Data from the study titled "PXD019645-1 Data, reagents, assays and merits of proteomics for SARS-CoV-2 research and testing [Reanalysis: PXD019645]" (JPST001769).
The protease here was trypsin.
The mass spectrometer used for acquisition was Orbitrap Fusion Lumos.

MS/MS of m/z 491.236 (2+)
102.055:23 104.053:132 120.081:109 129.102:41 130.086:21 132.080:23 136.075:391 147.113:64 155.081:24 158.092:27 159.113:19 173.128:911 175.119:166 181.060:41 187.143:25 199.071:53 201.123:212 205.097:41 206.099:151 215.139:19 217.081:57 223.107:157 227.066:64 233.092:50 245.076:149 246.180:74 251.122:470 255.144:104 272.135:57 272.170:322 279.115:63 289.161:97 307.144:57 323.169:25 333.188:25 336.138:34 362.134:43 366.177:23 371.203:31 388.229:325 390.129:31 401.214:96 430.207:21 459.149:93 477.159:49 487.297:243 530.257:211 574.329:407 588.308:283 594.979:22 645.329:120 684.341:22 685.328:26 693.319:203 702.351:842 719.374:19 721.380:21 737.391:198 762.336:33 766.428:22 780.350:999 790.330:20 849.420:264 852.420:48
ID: EDYSVVNR
Estimated confidence: 0.99
Modified residues: none
Chemical formula: C41H64N12O16
Share of listed intensity explained: 26%
Cleavages seen: 7 of 7
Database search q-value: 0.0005
Precursor neutral mass: 980.457 Da
Order taken from the database: none
Labelled peaks:
102.055 23 a1+
104.053 132 ?
120.081 109 ?
129.102 41 ?
130.086 21 ?
132.080 23 ?
136.075 391 imm Y
147.113 64 ?
155.081 24 ?
158.092 27 y1-NH3+
159.113 19 ?
173.128 911 ?
175.119 166 y1+
181.060 41 ?
187.143 25 ?
199.071 53 ?
201.123 212 ?
205.097 41 ?
206.099 151 ?
215.139 19 ?
217.081 57 a2+
223.107 157 ?
227.066 64 b2-H2O+
233.092 50 ?
245.076 149 b2+
246.180 74 ?
251.122 470 ?
255.144 104 ?
272.135 57 y2-NH3+
272.170 322 ?
279.115 63 ?
289.161 97 y2+
307.144 57 ?
323.169 25 ?
333.188 25 ?
336.138 34 ?
362.134 43 ?
366.177 23 ?
371.203 31 y3-NH3+
388.229 325 y3+
390.129 31 b3-H2O+
401.214 96 ?
430.207 21 ?
459.149 93 ?
477.159 49 b4-H2O+
487.297 243 y4+
530.257 211 ?
574.329 407 y5+
588.308 283 ?
594.979 22 ?
645.329 120 ?
684.341 22 ?
685.328 26 ?
693.319 203 ?
702.351 842 ?
719.374 19 ?
721.380 21 ?
737.391 198 y6+
762.336 33 ?
766.428 22 ?
780.350 999 ?
790.330 20 b7-NH3+
849.420 264 ?
852.420 48 y7+